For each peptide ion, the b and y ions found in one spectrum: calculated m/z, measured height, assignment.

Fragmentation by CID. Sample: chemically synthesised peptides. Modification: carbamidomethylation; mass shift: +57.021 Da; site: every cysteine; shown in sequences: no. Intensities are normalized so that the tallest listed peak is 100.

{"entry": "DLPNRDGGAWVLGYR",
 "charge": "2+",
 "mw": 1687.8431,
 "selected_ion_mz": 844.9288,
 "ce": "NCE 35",
 "moz": [326.171, 338.182, 384.685, 395.204, 413.196, 432.740, 440.214, 461.251, 508.288, 541.754, 547.275, 591.289, 596.315, 607.356, 625.325, 676.341, 682.347, 711.342, 730.873, 757.873, 768.363, 787.415, 793.436, 825.385, 864.473, 896.422, 921.494, 978.516, 1082.501, 1093.542, 1181.570, 1249.644, 1294.654, 1351.675, 1363.687, 1460.739, 1514.739],
 "intensity": [1, 1, 1, 1, 1, 1, 1, 1, 2, 1, 1, 1, 6, 1, 1, 1, 1, 9, 14, 1, 1, 100, 3, 1, 1, 1, 1, 17, 1, 4, 2, 1, 2, 1, 1, 1, 2],
 "assignment": ["b3", "y2", "b7^2+", "y3", "b8^2+", "y7^2+", "b4", "y8^2+", "y4", "b10^2+", "y10^2+", "b11^2+", "b5", "y5", "y11^2+", "b13^2+", "y12^2+", "b6", "y13^2+", "b14^2+", "b7", "y14^2+", "y6", "b8", "y7", "b9", "y8", "y9", "b10", "y10", "b11", "y11", "b12", "b13", "y12", "y13", "b14"]}

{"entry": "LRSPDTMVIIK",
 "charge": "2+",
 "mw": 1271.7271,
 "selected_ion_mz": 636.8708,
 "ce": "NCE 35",
 "moz": [260.197, 270.192, 285.156, 302.199, 335.680, 357.224, 373.281, 401.200, 450.734, 454.277, 472.349, 502.278, 507.276, 569.304, 603.390, 670.352, 704.438, 801.392, 819.464, 900.461, 916.517, 1003.549, 1013.545, 1126.629],
 "intensity": [22, 4, 3, 1, 3, 7, 13, 2, 38, 6, 11, 3, 17, 34, 7, 3, 33, 14, 5, 56, 2, 13, 100, 59],
 "assignment": ["y2", "b2", "b5^2+", "y5^2+", "b6^2+", "b3", "y3", "b7^2+", "b8^2+", "b4", "y4", "y9^2+", "b9^2+", "b5", "y5", "b6", "y6", "b7", "y7", "b8", "y8", "y9", "b9", "b10"]}

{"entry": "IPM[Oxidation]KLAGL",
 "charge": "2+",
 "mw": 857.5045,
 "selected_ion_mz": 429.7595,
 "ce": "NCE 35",
 "moz": [132.102, 189.123, 211.144, 251.173, 260.160, 300.183, 324.691, 335.701, 358.180, 364.212, 373.217, 373.245, 486.274, 501.340, 599.359, 648.375, 670.396, 727.417, 745.428],
 "intensity": [1, 1, 2, 1, 1, 1, 1, 1, 1, 2, 100, 100, 1, 1, 1, 7, 1, 1, 8],
 "assignment": ["y1", "y2", "b2", "y5^2+", "y3", "b5^2+", "y6^2+", "b6^2+", "b3", "b7^2+", "y7^2+", "y4", "b4", "y5", "b5", "y6", "b6", "b7", "y7"]}

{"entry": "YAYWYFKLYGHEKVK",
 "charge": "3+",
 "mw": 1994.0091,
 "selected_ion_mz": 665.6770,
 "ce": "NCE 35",
 "moz": [235.108, 246.181, 252.163, 320.692, 349.203, 374.276, 398.171, 430.735, 487.277, 503.319, 551.324, 568.284, 584.250, 624.859, 640.378, 649.816, 678.327, 697.399, 706.390, 747.314, 799.430, 811.377, 860.462, 875.425, 880.962, 894.382, 916.480, 924.959, 973.547, 1022.477, 1101.641, 1135.561, 1248.710, 1298.625, 1355.646, 1411.773],
 "intensity": [5, 1, 1, 1, 1, 1, 4, 1, 2, 3, 4, 1, 6, 8, 4, 8, 1, 15, 32, 2, 50, 4, 3, 4, 100, 2, 23, 19, 3, 1, 1, 2, 1, 1, 1, 1],
 "assignment": ["b2", "y2", "y4^2+", "y5^2+", "y6^2+", "y3", "b3", "y7^2+", "y8^2+", "y4", "y9^2+", "b8^2+", "b4", "y10^2+", "y5", "b9^2+", "b10^2+", "y6", "y11^2+", "b5", "y12^2+", "b12^2+", "y7", "b13^2+", "y13^2+", "b6", "y14^2+", "b14^2+", "y8", "b7", "y9", "b8", "y10", "b9", "b10", "y11"]}

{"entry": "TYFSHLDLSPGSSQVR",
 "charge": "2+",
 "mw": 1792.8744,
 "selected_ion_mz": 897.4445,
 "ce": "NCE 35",
 "moz": [265.118, 274.187, 402.246, 409.212, 412.187, 489.240, 489.278, 499.219, 523.267, 532.756, 576.310, 581.282, 633.331, 636.278, 648.339, 653.309, 691.855, 730.384, 749.362, 760.854, 765.389, 810.389, 817.416, 864.389, 930.500, 977.473, 1045.527, 1064.505, 1158.611, 1161.557, 1218.579, 1295.670, 1305.611, 1382.702, 1392.643, 1520.702, 1529.771, 1619.770],
 "intensity": [1, 1, 1, 5, 1, 4, 4, 4, 1, 1, 3, 1, 5, 11, 19, 3, 13, 100, 35, 1, 23, 2, 69, 38, 43, 36, 78, 43, 42, 2, 1, 9, 2, 8, 1, 1, 1, 4],
 "assignment": ["b2", "y2", "y3", "y8^2+", "b3", "b8^2+", "y4", "b4", "y10^2+", "b9^2+", "y5", "b10^2+", "y6", "b5", "y12^2+", "b12^2+", "y13^2+", "y7", "b6", "b14^2+", "y14^2+", "b15^2+", "y8", "b7", "y9", "b8", "y10", "b9", "y11", "b10", "b11", "y12", "b12", "y13", "b13", "b14", "y14", "b15"]}

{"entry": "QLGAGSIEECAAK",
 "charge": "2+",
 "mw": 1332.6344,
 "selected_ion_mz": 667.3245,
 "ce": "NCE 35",
 "moz": [218.150, 242.150, 289.187, 299.171, 354.155, 370.208, 427.230, 449.218, 454.213, 482.724, 514.262, 518.242, 546.753, 578.260, 603.295, 627.346, 707.303, 756.389, 820.387, 885.431, 907.419, 964.440, 1035.478, 1045.462, 1092.499, 1116.499, 1187.536, 1205.583],
 "intensity": [5, 9, 6, 5, 3, 9, 4, 26, 1, 4, 3, 6, 27, 38, 6, 7, 100, 4, 57, 4, 31, 92, 9, 1, 66, 1, 7, 3],
 "assignment": ["y2", "b2", "y3", "b3", "y6^2+", "b4", "b5", "y4", "y8^2+", "y9^2+", "b6", "y10^2+", "y11^2+", "y5", "y12^2+", "b7", "y6", "b8", "y7", "b9", "y8", "y9", "y10", "b10", "y11", "b11", "b12", "y12"]}

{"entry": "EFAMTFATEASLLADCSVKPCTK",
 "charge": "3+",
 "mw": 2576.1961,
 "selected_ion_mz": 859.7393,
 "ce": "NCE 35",
 "moz": [253.126, 277.118, 317.173, 348.155, 366.707, 410.223, 479.196, 490.239, 505.244, 547.752, 580.244, 583.271, 633.339, 639.813, 696.355, 727.312, 732.407, 739.871, 775.389, 798.349, 839.911, 890.434, 899.397, 925.953, 979.470, 999.487, 1028.439, 1036.987, 1050.011, 1085.513, 1094.497, 1099.476, 1151.050, 1216.053, 1224.584, 1391.702, 1412.677, 1478.734, 1483.714],
 "intensity": [1, 1, 1, 2, 1, 1, 1, 1, 1, 1, 1, 2, 1, 3, 3, 2, 1, 6, 7, 3, 12, 27, 1, 48, 2, 68, 1, 1, 100, 1, 1, 1, 27, 3, 1, 1, 1, 1, 1],
 "assignment": ["y4^2+", "b2", "y5^2+", "b3", "y6^2+", "y7^2+", "b4", "y8^2+", "y4", "y9^2+", "b5", "y10^2+", "y5", "y11^2+", "y12^2+", "b6", "y6", "y13^2+", "y14^2+", "b7", "y15^2+", "y16^2+", "b8", "y17^2+", "y8", "y18^2+", "b9", "b19^2+", "y19^2+", "b20^2+", "y9", "b10", "y21^2+", "b22^2+", "y22^2+", "y12", "b13", "y13", "b14"]}

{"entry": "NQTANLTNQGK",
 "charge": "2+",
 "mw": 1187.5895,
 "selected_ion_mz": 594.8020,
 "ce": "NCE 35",
 "moz": [204.134, 243.109, 274.145, 332.193, 344.156, 415.194, 423.227, 446.236, 473.751, 529.237, 537.781, 547.283, 642.321, 660.367, 743.368, 774.410, 845.448, 857.411, 946.495, 985.470, 1042.491],
 "intensity": [5, 36, 1, 7, 10, 5, 1, 25, 1, 11, 6, 42, 16, 15, 7, 47, 43, 3, 100, 6, 3],
 "assignment": ["y2", "b2", "y5^2+", "y3", "b3", "b4", "y8^2+", "y4", "y9^2+", "b5", "y10^2+", "y5", "b6", "y6", "b7", "y7", "y8", "b8", "y9", "b9", "b10"]}

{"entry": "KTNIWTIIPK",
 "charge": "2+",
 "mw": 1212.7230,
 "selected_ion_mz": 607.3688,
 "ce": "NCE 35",
 "moz": [230.150, 244.166, 286.194, 322.182, 344.193, 357.250, 379.234, 429.248, 435.776, 457.277, 470.334, 485.790, 534.316, 543.321, 571.381, 643.356, 744.404, 757.461, 857.488, 870.545, 970.572, 984.588, 1067.625, 1085.635],
 "intensity": [2, 49, 1, 1, 1, 7, 1, 2, 1, 4, 3, 1, 1, 1, 8, 4, 3, 22, 15, 5, 100, 15, 5, 32],
 "assignment": ["b2", "y2", "y5^2+", "b5^2+", "b3", "y3", "y6^2+", "b7^2+", "y7^2+", "b4", "y4", "b8^2+", "b9^2+", "y9^2+", "y5", "b5", "b6", "y6", "b7", "y7", "b8", "y8", "b9", "y9"]}

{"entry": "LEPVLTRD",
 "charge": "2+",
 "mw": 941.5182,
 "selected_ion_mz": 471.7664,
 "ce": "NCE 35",
 "moz": [134.045, 243.134, 290.146, 302.177, 340.187, 350.703, 391.194, 405.248, 415.224, 439.255, 504.278, 552.339, 603.346, 653.387, 700.399, 809.488, 829.441],
 "intensity": [1, 21, 1, 1, 1, 100, 3, 11, 1, 1, 5, 2, 1, 1, 54, 1, 1],
 "assignment": ["y1", "b2", "y2", "y5^2+", "b3", "y6^2+", "y3", "b7^2+", "y7^2+", "b4", "y4", "b5", "y5", "b6", "y6", "b7", "y7"]}

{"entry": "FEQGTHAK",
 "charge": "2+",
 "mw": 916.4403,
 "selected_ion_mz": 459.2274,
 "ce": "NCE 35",
 "moz": [147.113, 218.150, 257.143, 277.118, 321.172, 355.209, 385.693, 386.175, 405.177, 513.278, 563.246, 641.337, 700.305, 770.379, 771.342],
 "intensity": [7, 11, 6, 42, 15, 12, 23, 23, 10, 38, 15, 100, 14, 10, 14],
 "assignment": ["y1", "y2", "y5^2+", "b2", "y6^2+", "y3", "y7^2+", "b7^2+", "b3", "y5", "b5", "y6", "b6", "y7", "b7"]}

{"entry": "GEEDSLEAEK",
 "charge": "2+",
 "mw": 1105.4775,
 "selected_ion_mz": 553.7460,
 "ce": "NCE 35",
 "moz": [187.071, 276.155, 295.163, 316.114, 347.193, 431.141, 460.714, 476.235, 518.173, 525.235, 589.319, 631.257, 676.351, 760.300, 791.378, 831.337, 920.421, 960.379],
 "intensity": [26, 18, 1, 11, 33, 24, 22, 46, 13, 21, 19, 30, 34, 30, 56, 14, 100, 35],
 "assignment": ["b2", "y2", "y5^2+", "b3", "y3", "b4", "y8^2+", "y4", "b5", "y9^2+", "y5", "b6", "y6", "b7", "y7", "b8", "y8", "b9"]}

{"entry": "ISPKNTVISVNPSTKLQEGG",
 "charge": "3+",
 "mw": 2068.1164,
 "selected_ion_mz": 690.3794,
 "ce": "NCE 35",
 "moz": [201.123, 262.103, 298.176, 316.174, 366.698, 370.719, 390.162, 410.214, 426.271, 427.261, 458.740, 470.777, 503.246, 515.762, 520.311, 540.314, 565.296, 577.332, 608.812, 625.859, 631.341, 641.362, 665.354, 669.375, 719.899, 732.389, 740.430, 765.412, 819.421, 822.434, 840.488, 853.514, 904.517, 916.473, 935.007, 940.546, 969.039, 978.523, 997.549, 1030.516, 1039.615, 1129.585, 1153.658, 1216.617, 1329.701],
 "intensity": [1, 4, 1, 1, 1, 2, 3, 1, 1, 7, 25, 4, 13, 16, 10, 1, 4, 59, 9, 4, 6, 8, 38, 3, 1, 6, 12, 1, 4, 1, 31, 10, 100, 54, 2, 8, 15, 1, 1, 22, 11, 1, 9, 1, 1],
 "assignment": ["b2", "y3", "b3", "y6^2+", "y7^2+", "b7^2+", "y4", "y8^2+", "b4", "b8^2+", "y9^2+", "b9^2+", "y5", "y10^2+", "b10^2+", "b5", "y11^2+", "b11^2+", "y12^2+", "b12^2+", "y6", "b6", "y13^2+", "b13^2+", "b14^2+", "y7", "b7", "y15^2+", "y8", "y16^2+", "b16^2+", "b8", "b17^2+", "y9", "y18^2+", "b9", "b18^2+", "y19^2+", "b19^2+", "y10", "b10", "y11", "b11", "y12", "y13"]}

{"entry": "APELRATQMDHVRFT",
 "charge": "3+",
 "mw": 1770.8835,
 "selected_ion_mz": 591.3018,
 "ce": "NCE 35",
 "moz": [169.097, 212.121, 267.134, 284.166, 298.140, 319.685, 330.185, 370.208, 387.698, 411.224, 423.235, 434.238, 453.219, 499.758, 517.248, 522.303, 557.271, 567.772, 603.290, 625.801, 638.362, 659.362, 675.335, 681.341, 737.883, 739.410, 753.386, 774.389, 802.404, 826.920, 850.930, 867.468, 905.430, 998.509, 1033.488, 1113.536, 1134.536, 1205.573, 1250.595],
 "intensity": [1, 1, 1, 1, 2, 1, 16, 2, 3, 2, 8, 3, 4, 2, 2, 20, 10, 100, 2, 11, 1, 19, 2, 6, 10, 4, 5, 12, 34, 4, 14, 5, 6, 2, 1, 6, 1, 1, 1],
 "assignment": ["b2", "y3^2+", "y2", "b5^2+", "b3", "b6^2+", "y5^2+", "b7^2+", "y6^2+", "b4", "y3", "b8^2+", "y7^2+", "b9^2+", "y8^2+", "y4", "b10^2+", "y9^2+", "y10^2+", "b11^2+", "b6", "y5", "b12^2+", "y11^2+", "y12^2+", "b7", "b13^2+", "y6", "y13^2+", "b14^2+", "y14^2+", "b8", "y7", "b9", "y8", "b10", "y9", "y10", "b11"]}